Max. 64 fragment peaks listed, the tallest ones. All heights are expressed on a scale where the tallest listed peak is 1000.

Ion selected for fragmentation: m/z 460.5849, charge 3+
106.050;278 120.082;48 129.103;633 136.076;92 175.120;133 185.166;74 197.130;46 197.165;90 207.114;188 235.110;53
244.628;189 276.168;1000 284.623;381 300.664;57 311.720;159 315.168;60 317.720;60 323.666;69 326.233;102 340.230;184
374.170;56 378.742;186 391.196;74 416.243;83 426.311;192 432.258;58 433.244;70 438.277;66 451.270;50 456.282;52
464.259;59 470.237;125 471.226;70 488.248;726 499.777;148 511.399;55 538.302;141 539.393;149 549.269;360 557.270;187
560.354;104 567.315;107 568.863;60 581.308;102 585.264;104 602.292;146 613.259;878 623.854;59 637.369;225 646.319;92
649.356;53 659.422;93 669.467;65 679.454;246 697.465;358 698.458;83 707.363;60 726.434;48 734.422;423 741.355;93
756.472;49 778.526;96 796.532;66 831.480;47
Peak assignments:
106.050,y1
120.082,Imm-F
136.076,Imm-Y
207.114,a2
235.110,b2
315.168,int(KGE)
323.666,b6²⁺
416.243,y7²⁺
499.777,b9²⁺
538.302,y4
549.269,b5
581.308,b10²⁺
637.369,y5
646.319,b6
726.434,int(PPVRYL)
734.422,y6
831.480,y7
Ranked matches:
1. SFKGEPPVRYLS	almost certain, 99%
Modified residues: none; Elemental formula: C64H98N16O18; Calculated monoisotopic mass: 1378.7245 Da; Precursor error: +6.1 ppm; Intensity explained: 23%; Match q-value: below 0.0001; From protein: Uncharacterized protein (DEACI_2483, A0A8S0WPB7); Location: 239-250; Organism: Acididesulfobacillus acetoxydans

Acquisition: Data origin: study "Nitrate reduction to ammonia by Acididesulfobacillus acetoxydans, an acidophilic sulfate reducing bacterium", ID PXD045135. Sample origin: Acididesulfobacillus acetoxydans. Proteolytic enzyme: trypsin. Run on Orbitrap Exploris 480, fragmented with HCD.